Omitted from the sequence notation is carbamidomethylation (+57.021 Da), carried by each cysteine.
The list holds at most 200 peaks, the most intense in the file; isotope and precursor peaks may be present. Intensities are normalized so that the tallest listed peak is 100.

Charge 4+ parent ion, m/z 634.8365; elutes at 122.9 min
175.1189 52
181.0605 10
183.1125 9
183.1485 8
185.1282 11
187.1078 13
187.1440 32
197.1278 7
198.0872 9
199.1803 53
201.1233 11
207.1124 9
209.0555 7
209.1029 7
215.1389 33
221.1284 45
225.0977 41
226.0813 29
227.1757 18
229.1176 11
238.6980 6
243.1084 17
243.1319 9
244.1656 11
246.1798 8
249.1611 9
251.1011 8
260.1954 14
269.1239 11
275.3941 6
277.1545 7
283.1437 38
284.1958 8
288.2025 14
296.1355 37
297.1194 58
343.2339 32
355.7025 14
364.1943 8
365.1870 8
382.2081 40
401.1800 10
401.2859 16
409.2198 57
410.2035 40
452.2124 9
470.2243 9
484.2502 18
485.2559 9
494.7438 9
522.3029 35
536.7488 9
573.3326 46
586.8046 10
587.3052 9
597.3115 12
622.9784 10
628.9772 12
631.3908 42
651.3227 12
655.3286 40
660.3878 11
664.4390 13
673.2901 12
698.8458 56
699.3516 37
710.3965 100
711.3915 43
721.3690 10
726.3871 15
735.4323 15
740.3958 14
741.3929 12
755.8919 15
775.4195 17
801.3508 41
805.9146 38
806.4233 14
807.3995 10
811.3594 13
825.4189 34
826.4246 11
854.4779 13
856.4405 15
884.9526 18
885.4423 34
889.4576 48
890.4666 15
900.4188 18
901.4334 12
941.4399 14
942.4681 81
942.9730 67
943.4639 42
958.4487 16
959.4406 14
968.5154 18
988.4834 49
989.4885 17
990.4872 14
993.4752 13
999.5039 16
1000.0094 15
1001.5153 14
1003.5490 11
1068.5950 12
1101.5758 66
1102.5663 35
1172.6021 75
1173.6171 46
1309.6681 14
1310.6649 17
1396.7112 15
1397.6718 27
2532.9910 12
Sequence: QNALIIDGTTLSHALYDHGDILR - 99%
PTMs: none
Precursor mass error: +3.4 ppm
Matched intensity: 57%
Backbone bonds with an ion: 15 of 22
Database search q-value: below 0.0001
Protein match: Phospholipid-transporting ATPase (MEDL_37742, A0A8S3SYD0)
Position in protein: 1344-1366
Taxon: Mytilus edulis
Measured neutral mass: 2535.317 Da
Fragment matches: [(175.1189, "y1"), (183.1125, "internal-LS-H2O"), (185.1282, "internal-AL"), (187.1440, "internal-TL-CO"), (197.1278, "internal-TL-H2O"), (199.1803, "internal-LI-CO"), (201.1233, "internal-LS"), (209.1029, "internal-HA"), (215.1389, "internal-TL"), (225.0977, "b2-H2O"), (226.0813, "b2-NH3"), (227.1757, "internal-LI"), (229.1176, "internal-ID"), (243.1084, "b2"), (249.1611, "internal-LY-CO"), (277.1545, "internal-LY"), (288.2025, "y2"), (296.1355, "b3-H2O"), (297.1194, "b3-NH3"), (355.7025, "y6++"), (401.2859, "y3"), (409.2198, "b4-H2O"), (410.2035, "b4-NH3"), (494.7438, "y8++"), (522.3029, "b5-H2O"), (573.3326, "y5"), (586.8046, "y10++"), (587.3052, "y10++ isotope"), (655.3286, "y11++"), (698.8458, "y12++"), (699.3516, "y12++ isotope"), (710.3965, "y6"), (805.9146, "y14++"), (806.4233, "y14++ isotope"), (807.3995, "y7-H2O"), (825.4189, "y7"), (826.4246, "y7 isotope"), (856.4405, "b16++"), (884.9526, "y16++"), (942.4681, "y17++"), (942.9730, "y17++ isotope"), (988.4834, "y8"), (989.4885, "y8 isotope"), (990.4872, "y8 2nd isotope"), (1101.5758, "y9"), (1172.6021, "y10"), (1309.6681, "y11"), (1310.6649, "y11 isotope"), (1396.7112, "y12")]

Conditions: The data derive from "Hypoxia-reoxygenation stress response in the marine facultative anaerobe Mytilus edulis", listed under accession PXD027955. Biological source: Mytilus edulis. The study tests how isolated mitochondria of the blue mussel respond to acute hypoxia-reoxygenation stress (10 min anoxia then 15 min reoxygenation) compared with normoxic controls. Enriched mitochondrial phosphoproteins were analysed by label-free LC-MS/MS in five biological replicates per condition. Cleavage enzyme: trypsin. Instrument | Q Exactive.